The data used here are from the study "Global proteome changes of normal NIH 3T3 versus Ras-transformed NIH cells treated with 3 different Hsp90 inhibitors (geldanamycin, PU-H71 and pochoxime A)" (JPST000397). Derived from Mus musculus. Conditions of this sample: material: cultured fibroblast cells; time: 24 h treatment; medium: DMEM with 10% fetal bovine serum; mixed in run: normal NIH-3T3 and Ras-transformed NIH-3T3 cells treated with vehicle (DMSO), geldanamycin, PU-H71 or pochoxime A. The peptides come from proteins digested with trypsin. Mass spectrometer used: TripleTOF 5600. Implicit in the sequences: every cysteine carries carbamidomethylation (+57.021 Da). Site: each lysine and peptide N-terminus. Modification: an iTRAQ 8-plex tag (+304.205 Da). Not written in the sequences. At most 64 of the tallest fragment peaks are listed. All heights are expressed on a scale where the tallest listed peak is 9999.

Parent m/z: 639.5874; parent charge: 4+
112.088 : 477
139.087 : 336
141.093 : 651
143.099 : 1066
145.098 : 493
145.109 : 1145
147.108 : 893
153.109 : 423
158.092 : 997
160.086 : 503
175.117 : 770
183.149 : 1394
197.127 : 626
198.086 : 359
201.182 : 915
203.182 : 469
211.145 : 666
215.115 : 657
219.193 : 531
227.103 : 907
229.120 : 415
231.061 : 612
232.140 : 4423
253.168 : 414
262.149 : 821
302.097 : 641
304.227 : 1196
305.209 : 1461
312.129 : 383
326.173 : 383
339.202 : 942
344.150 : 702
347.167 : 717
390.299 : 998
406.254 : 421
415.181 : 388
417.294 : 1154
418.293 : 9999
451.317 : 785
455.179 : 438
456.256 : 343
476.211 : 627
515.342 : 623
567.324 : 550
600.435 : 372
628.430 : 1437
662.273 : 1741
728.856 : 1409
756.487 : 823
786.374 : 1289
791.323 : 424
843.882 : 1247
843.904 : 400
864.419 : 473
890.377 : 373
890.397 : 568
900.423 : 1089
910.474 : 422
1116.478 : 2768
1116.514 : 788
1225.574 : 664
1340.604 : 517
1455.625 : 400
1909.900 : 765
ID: LPLQLDDAIRPEVEGEEDGR, probability 99%
Mods: only the fixed ones | Chemical formula: C102[13C]7H179N30[15N]O39 | Precursor mass error: +0.9 ppm | Explained intensity: 66% | Bond coverage: 15 of 19 | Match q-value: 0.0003 | Organism: Mus musculus | Precursor neutral mass: 2554.320 Da
Peak identities: 418.29: b1; 232.14: y2; 1116.48: y10; 662.27: y6; 628.43: b3; 728.86: y13++; 183.15: int(PL-CO); 786.37: y14++; 843.88: y15++; 900.42: y16++; 390.30: a1; 158.09: y1-NH3; 339.20: int(PLQ); 227.10: int(PE); 756.49: b4; 175.12: y1; 1909.90: y17-H2O; 347.17: y3; 211.15: int(PL); 215.12: y2-NH3; 302.10: int(DDA); 476.21: y4; 515.34: b2; 231.06: int(DD); 112.09: imm. R-NH3; 791.32: y7; 229.12: int(LD); 415.18: int(LDDA); 326.17: int(PEV); 890.38: y8; 600.44: a3; 456.26: int(DAIR)